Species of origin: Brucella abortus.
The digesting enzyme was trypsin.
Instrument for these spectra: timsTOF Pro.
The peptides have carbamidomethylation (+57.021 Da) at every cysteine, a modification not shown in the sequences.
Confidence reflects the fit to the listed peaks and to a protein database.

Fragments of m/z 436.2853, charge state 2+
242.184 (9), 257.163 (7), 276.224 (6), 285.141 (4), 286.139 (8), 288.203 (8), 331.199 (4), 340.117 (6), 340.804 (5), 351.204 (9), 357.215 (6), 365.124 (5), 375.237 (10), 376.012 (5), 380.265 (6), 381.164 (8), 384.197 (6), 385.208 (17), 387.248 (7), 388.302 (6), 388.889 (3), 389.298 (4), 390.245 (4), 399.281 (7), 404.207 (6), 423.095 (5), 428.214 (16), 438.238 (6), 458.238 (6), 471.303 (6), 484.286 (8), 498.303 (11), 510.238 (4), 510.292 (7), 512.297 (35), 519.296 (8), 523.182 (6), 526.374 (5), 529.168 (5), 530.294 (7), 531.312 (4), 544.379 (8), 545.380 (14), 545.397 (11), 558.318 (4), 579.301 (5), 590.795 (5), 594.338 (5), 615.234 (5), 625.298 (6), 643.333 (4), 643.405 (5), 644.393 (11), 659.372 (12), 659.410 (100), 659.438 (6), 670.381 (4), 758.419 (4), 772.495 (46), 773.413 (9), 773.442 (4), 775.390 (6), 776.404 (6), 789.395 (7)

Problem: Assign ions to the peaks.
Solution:
  544.379 y5
  659.410 y6 +D
  772.495 y7 +I
  385.208 b4
  357.215 a4
  286.139 internal IDG

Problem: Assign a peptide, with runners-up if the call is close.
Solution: VIDGVLKK (prob. 99%)

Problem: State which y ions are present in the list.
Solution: y5, y6 and y7.

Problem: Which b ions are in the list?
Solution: b4.

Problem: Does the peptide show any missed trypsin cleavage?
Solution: The sequence shows 1: after K7.

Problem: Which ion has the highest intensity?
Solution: That's y6 at m/z 659.410, in other words the last 6 residues (DGVLKK), charge 1+.